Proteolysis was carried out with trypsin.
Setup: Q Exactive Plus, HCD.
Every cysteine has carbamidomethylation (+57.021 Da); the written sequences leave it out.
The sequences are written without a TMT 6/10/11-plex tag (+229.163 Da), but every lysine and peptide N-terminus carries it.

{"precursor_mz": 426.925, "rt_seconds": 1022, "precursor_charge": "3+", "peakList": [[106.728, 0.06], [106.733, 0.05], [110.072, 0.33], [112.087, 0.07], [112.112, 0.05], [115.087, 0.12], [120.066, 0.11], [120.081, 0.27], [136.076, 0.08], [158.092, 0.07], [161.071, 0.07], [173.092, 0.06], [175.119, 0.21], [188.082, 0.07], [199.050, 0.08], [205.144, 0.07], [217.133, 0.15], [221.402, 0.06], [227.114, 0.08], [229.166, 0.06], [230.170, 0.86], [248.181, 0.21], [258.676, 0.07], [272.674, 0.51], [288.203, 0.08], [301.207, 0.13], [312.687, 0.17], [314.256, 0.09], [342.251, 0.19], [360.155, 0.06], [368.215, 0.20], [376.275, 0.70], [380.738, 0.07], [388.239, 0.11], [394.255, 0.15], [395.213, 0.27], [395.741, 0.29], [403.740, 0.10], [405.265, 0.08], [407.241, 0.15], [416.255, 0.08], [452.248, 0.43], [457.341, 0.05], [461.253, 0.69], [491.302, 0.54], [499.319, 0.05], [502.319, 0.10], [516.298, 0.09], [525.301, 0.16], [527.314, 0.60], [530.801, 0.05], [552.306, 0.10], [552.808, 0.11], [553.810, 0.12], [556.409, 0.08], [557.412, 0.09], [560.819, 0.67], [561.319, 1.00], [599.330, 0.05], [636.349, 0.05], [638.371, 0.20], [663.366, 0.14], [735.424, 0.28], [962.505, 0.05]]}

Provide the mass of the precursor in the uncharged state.
1277.753 Da, from (m/z − 1.00728) × 3.

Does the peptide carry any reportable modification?
Nope.

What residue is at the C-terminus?
Lysine (K).

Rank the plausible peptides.
ASRPFDK - high, 99%

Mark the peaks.
whole tag = 230.170, y1 = 376.275, b3-NH3 = 527.314, y2 = 491.302, b3++ = 272.674, b6++ = 452.248, y4 = 735.424, Imm-F = 120.081, y4++ = 368.215, y3 = 638.371, b4-NH3++ = 312.687, b1 = 301.207, b2 = 388.239, Imm-R-NH3 = 112.087, internal-PFD = 360.155

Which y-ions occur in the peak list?
y1, y2, y3 and y4.